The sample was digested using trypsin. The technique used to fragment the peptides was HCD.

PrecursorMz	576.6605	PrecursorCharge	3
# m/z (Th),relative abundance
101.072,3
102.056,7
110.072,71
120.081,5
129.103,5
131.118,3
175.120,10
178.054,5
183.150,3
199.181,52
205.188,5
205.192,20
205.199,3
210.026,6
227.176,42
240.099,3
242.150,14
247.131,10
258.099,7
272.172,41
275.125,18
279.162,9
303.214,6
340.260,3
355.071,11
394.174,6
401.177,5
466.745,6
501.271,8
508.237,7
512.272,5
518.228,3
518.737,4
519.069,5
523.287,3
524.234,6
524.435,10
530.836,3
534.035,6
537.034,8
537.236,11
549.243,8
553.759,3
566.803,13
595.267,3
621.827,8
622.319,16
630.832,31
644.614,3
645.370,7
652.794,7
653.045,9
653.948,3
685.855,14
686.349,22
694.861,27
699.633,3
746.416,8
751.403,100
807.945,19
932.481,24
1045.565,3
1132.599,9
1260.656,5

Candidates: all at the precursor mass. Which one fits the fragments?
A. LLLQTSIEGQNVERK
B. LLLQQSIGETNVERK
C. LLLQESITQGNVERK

The answer is B. How many b and y ions does each candidate match? 9 for A, 16 for B and 9 for C.

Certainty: 0.99
What each peak is: [(101.072, "immonium Q"), (102.056, "immonium E"), (129.103, "y(1)-H2O"), (199.181, "a(2)"), (227.176, "b(2)"), (242.150, "internal LQ"), (303.214, "y(2)"), (340.260, "b(3)"), (466.745, "y(8)^2+"), (501.271, "y(13)^3+"), (523.287, "y(9)^2+"), (566.803, "y(10)^2+"), (621.827, "y(11)-H2O^2+"), (622.319, "y(11)-NH3^2+"), (630.832, "y(11)^2+"), (645.370, "y(5)"), (685.855, "y(12)-H2O^2+"), (686.349, "y(12)-NH3^2+"), (694.861, "y(12)^2+"), (746.416, "y(6)"), (751.403, "y(13)^2+"), (807.945, "y(14)^2+"), (932.481, "y(8)"), (1045.565, "y(9)"), (1132.599, "y(10)"), (1260.656, "y(11)")]